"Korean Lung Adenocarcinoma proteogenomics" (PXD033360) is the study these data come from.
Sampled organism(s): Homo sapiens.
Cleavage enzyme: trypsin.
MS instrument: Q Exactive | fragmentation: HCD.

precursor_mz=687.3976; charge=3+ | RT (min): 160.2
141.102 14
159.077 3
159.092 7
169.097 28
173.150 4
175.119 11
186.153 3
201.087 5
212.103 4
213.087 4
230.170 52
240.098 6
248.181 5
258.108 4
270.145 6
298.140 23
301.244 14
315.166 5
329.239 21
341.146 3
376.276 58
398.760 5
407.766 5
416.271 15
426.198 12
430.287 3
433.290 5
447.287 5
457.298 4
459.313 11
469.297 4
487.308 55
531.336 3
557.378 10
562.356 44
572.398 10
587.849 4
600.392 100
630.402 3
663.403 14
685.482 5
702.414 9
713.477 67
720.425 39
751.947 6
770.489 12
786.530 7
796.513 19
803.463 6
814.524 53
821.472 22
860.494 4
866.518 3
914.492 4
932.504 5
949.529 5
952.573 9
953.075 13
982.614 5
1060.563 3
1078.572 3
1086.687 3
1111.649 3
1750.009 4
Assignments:
- 600.39: b4
- 713.48: b5
- 376.28: y1
- 487.31: b3
- 814.52: b6
- 230.17: tag ion
- 562.36: y2
- 720.43: y4
- 169.10: PA internal
- 298.14: PAE internal
- 821.47: y5
- 329.24: b1
- 796.51: b6-H2O
- 416.27: b2
- 663.40: y3
- 141.10: PA-CO internal
- 301.24: a1
- 426.20: PAEQ internal
- 459.31: a3
- 572.40: a4
- 702.41: y4-H2O
- 786.53: a6
- 159.09: immonium W
- 240.10: EQ-H2O internal
- 803.46: y5-H2O
- 270.15: TPA internal
- 949.53: y6
- 201.09: AE internal
- 982.61: b8
- 932.50: y6-NH3
- 685.48: a5
- 258.11: EQ internal
- 469.30: b3-H2O
- 1111.65: b9
- 1060.56: y7-H2O
- 1078.57: y7
- 159.08: SA internal
Shortlist:
  [TMT6plex]-VSALLTPAEQTGTWK[TMT6plex] (firm)
Molecular formula: C88[13C]8H156N20[15N]2O27; Calculated monoisotopic mass: 2059.1719 Da; Intensity explained: 84%; Cleavages seen: 13 of 14; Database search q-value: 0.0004; Protein's organism: Homo sapiens; Precursor neutral mass: 2059.171 Da; Residues the ladder does not order: P7-A8
Likely co-fragmented peptide: [TMT6plex]-VTTVTEIGK[TMT6plex]DVIGLR, 3+, precursor 687.09. Ions: y1 175.12, b2 430.29, b3 531.34, y5 557.38, b4 630.40, b6 860.49, y8 1086.69